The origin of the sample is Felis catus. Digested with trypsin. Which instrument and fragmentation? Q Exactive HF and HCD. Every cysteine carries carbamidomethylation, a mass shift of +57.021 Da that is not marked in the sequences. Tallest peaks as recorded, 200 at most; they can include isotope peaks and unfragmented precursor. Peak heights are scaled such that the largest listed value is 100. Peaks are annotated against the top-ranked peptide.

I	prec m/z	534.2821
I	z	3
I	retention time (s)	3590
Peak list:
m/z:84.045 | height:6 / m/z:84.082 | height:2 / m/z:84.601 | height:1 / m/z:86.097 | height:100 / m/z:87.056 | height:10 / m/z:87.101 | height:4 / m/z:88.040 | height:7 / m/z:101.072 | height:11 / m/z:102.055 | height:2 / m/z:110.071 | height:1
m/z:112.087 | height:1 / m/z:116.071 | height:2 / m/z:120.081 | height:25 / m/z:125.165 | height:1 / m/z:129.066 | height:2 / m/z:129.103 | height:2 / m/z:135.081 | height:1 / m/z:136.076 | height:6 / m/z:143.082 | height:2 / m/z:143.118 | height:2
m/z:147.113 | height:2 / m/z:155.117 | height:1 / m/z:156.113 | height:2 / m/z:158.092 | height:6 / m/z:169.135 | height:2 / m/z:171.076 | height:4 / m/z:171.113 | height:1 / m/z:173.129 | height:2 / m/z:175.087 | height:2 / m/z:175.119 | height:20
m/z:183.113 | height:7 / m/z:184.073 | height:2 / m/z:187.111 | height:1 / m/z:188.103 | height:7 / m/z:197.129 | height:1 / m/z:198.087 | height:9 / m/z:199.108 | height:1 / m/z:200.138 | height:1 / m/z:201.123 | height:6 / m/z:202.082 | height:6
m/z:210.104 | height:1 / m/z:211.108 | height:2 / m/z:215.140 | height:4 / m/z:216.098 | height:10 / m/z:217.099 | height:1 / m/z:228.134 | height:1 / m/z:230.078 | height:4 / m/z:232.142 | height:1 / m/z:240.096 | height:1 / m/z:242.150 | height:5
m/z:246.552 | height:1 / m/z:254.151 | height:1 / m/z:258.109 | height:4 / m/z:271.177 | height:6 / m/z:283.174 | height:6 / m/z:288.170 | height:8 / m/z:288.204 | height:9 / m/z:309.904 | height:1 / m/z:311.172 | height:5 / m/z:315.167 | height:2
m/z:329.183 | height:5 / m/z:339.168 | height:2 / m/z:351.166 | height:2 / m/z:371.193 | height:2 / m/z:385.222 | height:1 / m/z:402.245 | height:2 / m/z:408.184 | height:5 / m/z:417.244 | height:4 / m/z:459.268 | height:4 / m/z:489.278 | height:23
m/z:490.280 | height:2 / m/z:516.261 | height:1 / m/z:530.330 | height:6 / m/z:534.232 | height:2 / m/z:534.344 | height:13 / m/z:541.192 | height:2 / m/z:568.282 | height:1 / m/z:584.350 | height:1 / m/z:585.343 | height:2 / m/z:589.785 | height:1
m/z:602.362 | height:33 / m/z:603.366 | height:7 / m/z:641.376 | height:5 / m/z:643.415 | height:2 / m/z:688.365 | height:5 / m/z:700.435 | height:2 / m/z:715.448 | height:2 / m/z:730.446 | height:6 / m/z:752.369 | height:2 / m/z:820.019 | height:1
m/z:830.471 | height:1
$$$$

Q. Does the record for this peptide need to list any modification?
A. No, there is none to report.

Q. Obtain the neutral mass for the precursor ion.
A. The expression (m/z − 1.00728) × 3 evaluates to 1599.824 Da.

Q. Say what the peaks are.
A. [(175.119, "y1"), (288.204, "y2"), (402.245, "y3"), (489.278, "y4"), (602.362, "y5"), (715.448, "y6"), (830.471, "y7"), (216.098, "b2"), (329.183, "b3"), (158.092, "y1-NH3"), (271.177, "y2-NH3"), (385.222, "y3-NH3"), (584.350, "y5-H2O"), (585.343, "y5-NH3"), (198.087, "b2-H2O"), (311.172, "b3-H2O"), (87.056, "a1"), (188.103, "a2"), (173.129, "int. LS-CO"), (183.113, "int. LS-H2O"), (184.073, "int. SN-H2O"), (197.129, "int. TL-H2O"), (200.138, "int. NL-CO"), (201.123, "int. LS"), (202.082, "int. SN"), (215.140, "int. TL"), (228.134, "int. NL"), (230.078, "int. ND"), (240.096, "int. QE-H2O"), (242.150, "int. LQ"), (258.109, "int. QE"), (315.167, "int. LSN"), (371.193, "int. LQE"), (84.045, "immonium E-H2O"), (86.097, "immonium L/I"), (88.040, "immonium D"), (101.072, "immonium Q"), (102.055, "immonium E"), (112.087, "immonium R-NH3"), (87.101, "immonium L/I isotope"), (217.099, "b2 isotope"), (490.280, "y4 isotope"), (603.366, "y5 isotope")]

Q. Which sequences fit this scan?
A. NTLQEANDILSNLR
Confidence: firm

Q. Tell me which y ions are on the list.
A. y1, y2, y3, y4, y5, y6 and y7.

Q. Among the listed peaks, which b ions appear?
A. b2 and b3.

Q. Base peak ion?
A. m/z 86.097 represents immonium L/I, namely the immonium ion of leucine or isoleucine.

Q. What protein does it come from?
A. Laminin subunit gamma 1 (LAMC1, A0ABI7WDT1), residues 1324 to 1337.